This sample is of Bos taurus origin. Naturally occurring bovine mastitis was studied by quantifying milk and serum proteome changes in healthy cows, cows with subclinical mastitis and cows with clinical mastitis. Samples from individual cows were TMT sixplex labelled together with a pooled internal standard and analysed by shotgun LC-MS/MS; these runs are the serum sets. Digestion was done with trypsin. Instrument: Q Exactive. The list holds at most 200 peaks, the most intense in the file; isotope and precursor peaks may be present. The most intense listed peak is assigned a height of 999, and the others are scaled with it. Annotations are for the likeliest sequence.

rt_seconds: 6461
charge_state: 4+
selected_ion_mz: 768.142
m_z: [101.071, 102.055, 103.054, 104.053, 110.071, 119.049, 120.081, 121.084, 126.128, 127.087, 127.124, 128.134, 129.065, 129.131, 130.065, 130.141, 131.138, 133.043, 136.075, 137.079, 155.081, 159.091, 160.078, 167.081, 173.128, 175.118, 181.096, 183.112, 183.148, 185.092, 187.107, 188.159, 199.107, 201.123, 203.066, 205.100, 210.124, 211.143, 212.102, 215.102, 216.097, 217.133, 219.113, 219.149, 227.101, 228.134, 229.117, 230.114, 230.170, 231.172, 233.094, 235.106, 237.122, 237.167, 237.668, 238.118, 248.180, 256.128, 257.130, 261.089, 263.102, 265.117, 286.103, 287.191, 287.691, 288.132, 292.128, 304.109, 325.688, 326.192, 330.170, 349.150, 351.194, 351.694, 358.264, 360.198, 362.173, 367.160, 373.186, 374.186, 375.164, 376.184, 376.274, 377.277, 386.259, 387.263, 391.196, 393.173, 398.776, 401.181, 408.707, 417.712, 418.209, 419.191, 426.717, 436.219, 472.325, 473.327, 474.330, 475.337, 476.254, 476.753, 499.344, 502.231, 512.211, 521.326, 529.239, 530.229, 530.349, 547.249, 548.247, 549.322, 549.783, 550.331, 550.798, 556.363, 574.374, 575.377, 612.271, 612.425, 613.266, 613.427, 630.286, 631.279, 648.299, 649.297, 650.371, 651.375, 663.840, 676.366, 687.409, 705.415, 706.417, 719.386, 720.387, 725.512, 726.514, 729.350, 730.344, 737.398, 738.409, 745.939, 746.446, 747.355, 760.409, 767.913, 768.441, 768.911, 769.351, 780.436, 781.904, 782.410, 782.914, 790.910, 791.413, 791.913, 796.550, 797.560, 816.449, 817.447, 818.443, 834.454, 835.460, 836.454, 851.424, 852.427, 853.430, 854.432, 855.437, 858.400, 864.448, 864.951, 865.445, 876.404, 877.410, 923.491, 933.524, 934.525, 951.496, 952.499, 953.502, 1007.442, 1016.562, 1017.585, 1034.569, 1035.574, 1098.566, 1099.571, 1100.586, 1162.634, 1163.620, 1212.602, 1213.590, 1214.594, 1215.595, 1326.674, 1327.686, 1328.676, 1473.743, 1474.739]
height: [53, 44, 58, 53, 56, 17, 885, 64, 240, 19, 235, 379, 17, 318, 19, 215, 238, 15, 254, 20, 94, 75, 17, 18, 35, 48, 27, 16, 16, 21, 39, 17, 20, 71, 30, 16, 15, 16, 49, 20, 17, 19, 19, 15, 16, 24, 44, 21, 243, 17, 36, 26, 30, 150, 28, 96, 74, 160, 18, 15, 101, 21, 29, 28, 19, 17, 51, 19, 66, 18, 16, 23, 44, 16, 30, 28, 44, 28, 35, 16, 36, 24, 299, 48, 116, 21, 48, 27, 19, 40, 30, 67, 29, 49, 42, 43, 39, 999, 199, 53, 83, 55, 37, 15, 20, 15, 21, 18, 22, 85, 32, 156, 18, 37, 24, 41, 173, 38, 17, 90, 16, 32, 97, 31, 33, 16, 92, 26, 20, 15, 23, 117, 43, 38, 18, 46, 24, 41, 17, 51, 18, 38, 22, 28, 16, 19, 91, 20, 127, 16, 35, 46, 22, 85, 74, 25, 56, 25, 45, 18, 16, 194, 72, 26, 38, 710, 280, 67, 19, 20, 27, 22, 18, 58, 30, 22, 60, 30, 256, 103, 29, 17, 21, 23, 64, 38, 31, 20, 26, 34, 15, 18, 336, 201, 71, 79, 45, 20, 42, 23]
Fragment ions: y1 376.274 | y2 473.327 | y2 2+ 237.167 | y3 574.374 | y4 705.415 | y5 834.454 | y6 933.524 | y7 1034.569 | y8 1162.634 | b1 287.191 | b2 386.259 | b3 549.322 | b4 650.371 | b5 737.398 | b6 852.427 | b7 951.496 | b8 1098.566 | b9 1213.590 | b10 1326.674 | b11 1473.743 | y3-H2O 556.363 | y4-H2O 687.409 | y5-H2O 816.449 | y7-H2O 1016.562 | b5-H2O 719.386 | a2 358.264 | a3 521.326 | internal-TV-CO 173.128 | internal-TP-H2O 181.096 | internal-TV-H2O 183.112 | internal-DV-CO 187.107 | internal-TP 199.107 | internal-TV 201.123 | internal-SD 203.066 | internal-MT-CO 205.100 | internal-QT-H2O 212.102 | internal-DV 215.102 | internal-DL 229.117 | internal-QT 230.114 | internal-MT 233.094 | internal-FD-CO 235.106 | internal-YT-CO 237.122 | internal-EM 261.089 | internal-FD 263.102 | internal-YT 265.117 | internal-YQ 292.128 | internal-DVF 362.173 | internal-TYQ-H2O 375.164 | internal-FDL 376.184 | internal-TYQ 393.173 | internal-FP[Oxidation]GT 419.191 | imm. Q 101.071 | imm. E 102.055 | imm. M 104.053 | imm. F 120.081 | imm. Y 136.075 | cleaved tag 230.170 | tag reporter 126.128 | tag reporter 127.124 | tag reporter 128.134 | tag reporter 129.131 | tag reporter 130.141 | tag reporter 131.138 | imm. F M+1 121.084 | imm. Y M+1 137.079 | cleaved tag M+1 231.172 | y2 2+ M+1 237.668 | y1 M+1 377.277 | b2 M+1 387.263 | y2 M+1 474.330 | y2 M+2 475.337 | b3 M+1 550.331 | y3 M+1 575.377 | b4 M+1 651.375 | y4 M+1 706.417 | b5-H2O M+1 720.387 | y5-H2O M+1 817.447 | y5-H2O M+2 818.443 | y5 M+1 835.460 | b6 M+1 853.430 | b6 M+2 854.432 | b6 M+3 855.437 | y6 M+1 934.525 | b7 M+1 952.499 | b7 M+2 953.502 | y7 M+1 1035.574 | b8 M+1 1099.571 | b9 M+1 1214.594 | b9 M+2 1215.595 | b10 M+1 1327.686 | b11 M+1 1474.739
Rank 1: [TMT6plex]-GVYTSDVFDLFP[Oxidation]GTYQTVEMTPK[TMT6plex] (confidence 99%)
Monoisotopic mass: 3068.5458 Da | Explained intensity: 72% | Backbone bonds with an ion: 19 of 22 | Species: Bos taurus